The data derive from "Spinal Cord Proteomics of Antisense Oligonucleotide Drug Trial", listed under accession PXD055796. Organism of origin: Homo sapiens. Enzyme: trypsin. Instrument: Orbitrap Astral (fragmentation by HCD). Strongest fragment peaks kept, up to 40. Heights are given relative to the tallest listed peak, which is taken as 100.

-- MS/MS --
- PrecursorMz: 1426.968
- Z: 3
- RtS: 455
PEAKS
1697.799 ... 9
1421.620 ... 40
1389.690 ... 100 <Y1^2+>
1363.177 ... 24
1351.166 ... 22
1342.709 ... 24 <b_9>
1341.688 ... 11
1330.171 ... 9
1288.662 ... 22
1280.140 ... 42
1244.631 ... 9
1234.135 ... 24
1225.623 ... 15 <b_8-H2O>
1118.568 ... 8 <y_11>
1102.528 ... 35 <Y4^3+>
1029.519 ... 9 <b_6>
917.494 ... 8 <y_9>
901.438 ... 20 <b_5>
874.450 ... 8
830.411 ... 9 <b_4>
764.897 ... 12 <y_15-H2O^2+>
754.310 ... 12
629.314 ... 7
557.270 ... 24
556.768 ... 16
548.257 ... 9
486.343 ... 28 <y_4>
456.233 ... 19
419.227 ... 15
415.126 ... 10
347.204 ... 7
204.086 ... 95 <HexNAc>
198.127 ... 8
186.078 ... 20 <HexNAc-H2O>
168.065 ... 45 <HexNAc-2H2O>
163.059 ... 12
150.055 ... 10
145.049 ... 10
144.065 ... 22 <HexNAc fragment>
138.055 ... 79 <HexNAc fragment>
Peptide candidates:
  [+304.2071]-YTC[+57.0215]TAQTIVDN[+1702.5813]SSASADLVVR via the M+1 peak (fairly confident, 90%)
Modified residues: a TMTpro tag on the N-terminus, carbamidomethylation on C3 and an N-glycan of composition HexNAc2Hex8 on N11
Calculated monoisotopic mass: 4276.8734 Da
Intensity explained: 58%
Bond coverage: 7 of 20
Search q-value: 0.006
Observed mass: 4277.882 Da (M+1 peak)
Order not shown by the fragments: Y1-T4, T7-V9, N11-S12, S13-D17, L18-R21